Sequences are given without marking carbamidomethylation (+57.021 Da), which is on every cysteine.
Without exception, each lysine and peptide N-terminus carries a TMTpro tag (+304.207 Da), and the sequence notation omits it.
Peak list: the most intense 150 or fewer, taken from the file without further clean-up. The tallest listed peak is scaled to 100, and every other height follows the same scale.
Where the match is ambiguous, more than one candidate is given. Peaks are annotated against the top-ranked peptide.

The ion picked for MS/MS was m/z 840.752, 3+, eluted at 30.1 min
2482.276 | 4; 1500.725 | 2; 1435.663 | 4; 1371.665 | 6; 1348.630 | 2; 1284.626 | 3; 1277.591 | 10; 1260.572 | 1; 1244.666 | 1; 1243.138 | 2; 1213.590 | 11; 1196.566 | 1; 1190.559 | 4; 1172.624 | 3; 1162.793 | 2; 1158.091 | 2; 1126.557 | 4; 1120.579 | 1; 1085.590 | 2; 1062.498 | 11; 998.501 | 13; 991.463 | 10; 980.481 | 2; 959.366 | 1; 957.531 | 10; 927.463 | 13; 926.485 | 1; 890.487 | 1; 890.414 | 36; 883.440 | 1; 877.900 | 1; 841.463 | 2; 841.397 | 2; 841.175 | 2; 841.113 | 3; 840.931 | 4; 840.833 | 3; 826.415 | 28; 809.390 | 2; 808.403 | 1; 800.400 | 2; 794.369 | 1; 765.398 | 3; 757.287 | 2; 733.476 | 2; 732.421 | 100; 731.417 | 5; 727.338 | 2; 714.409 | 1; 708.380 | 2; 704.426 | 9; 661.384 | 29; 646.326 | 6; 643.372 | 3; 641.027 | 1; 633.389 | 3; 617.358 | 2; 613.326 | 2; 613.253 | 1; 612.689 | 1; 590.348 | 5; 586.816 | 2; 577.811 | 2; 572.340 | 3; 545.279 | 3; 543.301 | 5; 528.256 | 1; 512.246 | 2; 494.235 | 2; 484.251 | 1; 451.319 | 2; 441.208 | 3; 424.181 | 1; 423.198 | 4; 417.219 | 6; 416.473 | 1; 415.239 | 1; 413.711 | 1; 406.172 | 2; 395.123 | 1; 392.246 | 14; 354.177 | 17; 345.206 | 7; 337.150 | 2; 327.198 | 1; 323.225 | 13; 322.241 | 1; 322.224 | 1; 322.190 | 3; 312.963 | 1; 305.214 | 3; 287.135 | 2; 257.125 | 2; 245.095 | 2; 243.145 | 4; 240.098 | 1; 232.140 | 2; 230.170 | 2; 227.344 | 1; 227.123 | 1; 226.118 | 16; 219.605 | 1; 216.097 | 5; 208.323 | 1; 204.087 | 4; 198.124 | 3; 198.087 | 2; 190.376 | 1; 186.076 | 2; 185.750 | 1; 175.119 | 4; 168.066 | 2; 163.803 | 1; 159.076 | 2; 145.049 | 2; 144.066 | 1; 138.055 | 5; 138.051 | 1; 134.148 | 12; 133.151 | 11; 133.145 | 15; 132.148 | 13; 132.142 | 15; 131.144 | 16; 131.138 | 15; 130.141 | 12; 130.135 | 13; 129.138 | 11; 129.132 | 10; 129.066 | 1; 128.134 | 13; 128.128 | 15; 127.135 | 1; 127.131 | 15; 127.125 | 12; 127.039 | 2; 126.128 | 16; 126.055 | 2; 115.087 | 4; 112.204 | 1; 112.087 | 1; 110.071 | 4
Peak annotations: y1 at 175.119 | y2 at 232.140 | y4 at 417.219 | y5 at 545.279 | y6 at 646.326 | y8 at 890.414 | y9 at 991.463 | y10 at 1062.498 | y11 at 1190.559 | y12 at 1277.591 | y13 at 1348.630 | y14 at 1435.663 | b1 at 392.246 | b3 at 590.348 | b4 at 661.384 | b5 at 732.421 | b7 at 957.531 | b8 at 1085.590 | b9 at 1172.624 | y5-NH3 at 528.256 | y8-CH4SO at 826.415 | y9-CH4SO at 927.463 | y10-CH4SO at 998.501 | y11-CH4SO at 1126.557 | y12-CH4SO at 1213.590 | y12-NH3 at 1260.572 | y13-CH4SO at 1284.626 | y14-CH4SO at 1371.665 | b3-H2O at 572.340 | b4-H2O at 643.372 | b5-H2O at 714.409 | a4 at 633.389 | a5 at 704.426 | int SA at 159.076 | int QS-H2O at 198.087 | int PQ-CO at 198.124 | int QS at 216.097 | int PQ at 226.118 | int PM(ox) at 245.095 | int QQ at 257.125 | int QSA at 287.135 | int PQQ at 354.177 | int PQQS at 441.208 | int PQQSA at 512.246 | R-NH3 immonium at 112.087 | intact tag at 305.214 | reporter at 126.128 | reporter at 127.125 | reporter at 127.131 | reporter at 127.135 | reporter at 128.128 | reporter at 128.134 | reporter at 129.132 | reporter at 129.138 | reporter at 130.135 | reporter at 130.141 | reporter at 131.138 | reporter at 131.144 | reporter at 132.142 | reporter at 132.148 | reporter at 133.145 | reporter at 133.151 | reporter at 134.148 | int PQ isotope at 227.123
Sequence: SPTAAPQQSASQATPM(ox)TQGQGR (more likely than not, 80%) or SPTAAPQQSASQATP(ox)MTQGQGR (less likely, 20%)
Protein: Synapsin-1 (Syn1, P09951)
Protein's organism: Rattus norvegicus

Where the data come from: The sample under study is from Rattus norvegicus. Sample conditions: material: hippocampus; time: young adult (8 weeks old at start); tmt mix: ethanol gavage and water gavage rats; fraction: 19. The digest was prepared with trypsin. The data come from Q Exactive HF.